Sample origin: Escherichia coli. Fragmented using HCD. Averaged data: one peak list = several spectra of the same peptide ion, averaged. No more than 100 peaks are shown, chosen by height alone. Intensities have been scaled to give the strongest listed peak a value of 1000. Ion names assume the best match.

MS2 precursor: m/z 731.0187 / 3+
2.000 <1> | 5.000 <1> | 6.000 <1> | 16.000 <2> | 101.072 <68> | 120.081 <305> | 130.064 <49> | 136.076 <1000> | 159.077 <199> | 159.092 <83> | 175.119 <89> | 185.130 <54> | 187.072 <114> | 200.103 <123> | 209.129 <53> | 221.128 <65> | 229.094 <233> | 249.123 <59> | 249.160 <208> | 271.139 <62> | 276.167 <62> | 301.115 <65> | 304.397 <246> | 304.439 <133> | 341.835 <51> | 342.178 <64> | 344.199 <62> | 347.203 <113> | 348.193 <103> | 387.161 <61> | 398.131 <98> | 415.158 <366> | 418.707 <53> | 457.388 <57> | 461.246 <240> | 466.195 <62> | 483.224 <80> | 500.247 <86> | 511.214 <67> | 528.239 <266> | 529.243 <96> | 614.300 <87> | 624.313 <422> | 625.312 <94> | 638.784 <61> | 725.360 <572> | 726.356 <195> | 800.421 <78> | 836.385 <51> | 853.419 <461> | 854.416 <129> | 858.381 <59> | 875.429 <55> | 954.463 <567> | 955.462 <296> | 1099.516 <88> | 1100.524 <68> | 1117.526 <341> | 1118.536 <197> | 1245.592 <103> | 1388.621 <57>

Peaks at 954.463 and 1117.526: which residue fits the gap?
Observed difference: 163.063. Matching residue: tyrosine (Y). Residue mass: 163.063.

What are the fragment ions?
[(136.076, "imm. Y"), (725.360, "y6"), (954.463, "y8"), (853.419, "y7"), (624.313, "y5"), (415.158, "b4"), (1117.526, "y9"), (955.462, "y8 iso1"), (528.239, "b5"), (461.246, "y4"), (229.094, "NN internal"), (159.077, "a2"), (1118.536, "y9 iso1"), (726.356, "y6 iso1"), (854.416, "y7 iso1"), (200.103, "AQ internal"), (187.072, "b2"), (347.203, "y3"), (1245.592, "y10"), (348.193, "YLA internal"), (398.131, "b4-NH3"), (529.243, "b5 iso1"), (625.312, "y5 iso1"), (175.119, "y1"), (1099.516, "y9-H2O"), (614.300, "y10-H2O++"), (500.247, "a5"), (101.072, "imm. Q"), (1100.524, "y9-H2O iso1"), (511.214, "b5-NH3"), (301.115, "b3"), (342.178, "NNI internal"), (271.139, "AAQ internal"), (276.167, "y2"), (387.161, "a4"), (875.429, "b8"), (185.130, "LA internal"), (836.385, "y7-NH3")]

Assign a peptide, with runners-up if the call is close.
DANNIYLAAQYTQTYNATR (confidence 0.99)

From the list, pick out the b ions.
b2, b3, b4, b5 and b8.